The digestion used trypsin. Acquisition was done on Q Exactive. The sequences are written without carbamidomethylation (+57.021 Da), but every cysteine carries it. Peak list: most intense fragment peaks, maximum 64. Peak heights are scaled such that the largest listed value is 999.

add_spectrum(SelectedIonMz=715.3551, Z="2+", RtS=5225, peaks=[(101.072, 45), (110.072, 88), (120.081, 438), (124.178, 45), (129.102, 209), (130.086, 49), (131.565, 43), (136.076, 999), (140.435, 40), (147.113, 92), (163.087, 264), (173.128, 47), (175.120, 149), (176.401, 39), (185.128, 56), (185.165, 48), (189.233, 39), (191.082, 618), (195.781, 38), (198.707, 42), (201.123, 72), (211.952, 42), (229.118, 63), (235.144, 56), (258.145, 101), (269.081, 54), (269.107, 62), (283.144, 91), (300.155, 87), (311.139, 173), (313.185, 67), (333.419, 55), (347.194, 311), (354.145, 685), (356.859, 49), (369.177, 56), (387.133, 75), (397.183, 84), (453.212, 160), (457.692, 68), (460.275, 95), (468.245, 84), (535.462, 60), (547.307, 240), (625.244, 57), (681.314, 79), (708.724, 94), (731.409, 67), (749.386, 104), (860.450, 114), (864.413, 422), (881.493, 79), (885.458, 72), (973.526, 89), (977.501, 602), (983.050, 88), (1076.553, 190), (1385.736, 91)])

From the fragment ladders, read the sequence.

The 2+ precursor at m/z 715.3551 corresponds to a neutral mass of 1428.696 Da.

Series: y; read from: C-terminus; start: water plus a proton (19.018):
y1 147.113: +128.095 = K
y3 347.194: +200.081 = a gap that could be A + E
y4 460.275: +113.081 = L/I
y5 547.307: +87.032 = S
y7 749.386: +202.079 = a gap that could be A + M, or T + T
y8 864.413: +115.027 = D
y9 977.501: +113.088 = L/I
y10 1076.553: +99.052 = V
From the final y ion to the whole peptide (MH+): 353.15 = residues not identified by this step

b ladder, read from the N-terminal end, beginning with a proton (1.007):
b1 191.082: +190.075 = F with the terminal +43.01
b2 354.145: +163.063 = Y
b3 453.212: +99.067 = V
b5 681.314: +228.102 = a gap that could be D + L/I, or E + V, or M + P, or N + N

Putting the steps together: [Carbamyl]-FYVLD<202.079>SL<200.081>K. This is not a full sequence. L stands for leucine or isoleucine, which have the same mass.

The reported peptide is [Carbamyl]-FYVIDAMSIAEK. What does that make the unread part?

202.079 Da is AM, whose residues add up to 202.078.
200.081 Da is AE, whose residues add up to 200.080.
Whole peptide: calculated 1428.696 Da, measured 1428.696.

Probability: 0.85
Annotated peaks:
120.081  immonium F
129.102  y1-H2O
130.086  y1-NH3
136.076  immonium Y
147.113  y1
163.087  a1
173.128  internal SI-CO
185.128  internal IA
191.082  b1
201.123  internal SI
229.118  internal ID
258.145  y2-H2O
300.155  internal IDA
347.194  y3
354.145  b2
453.212  b3
460.275  y4
547.307  y5
681.314  b5
749.386  y7
864.413  y8
977.501  y9
1076.553  y10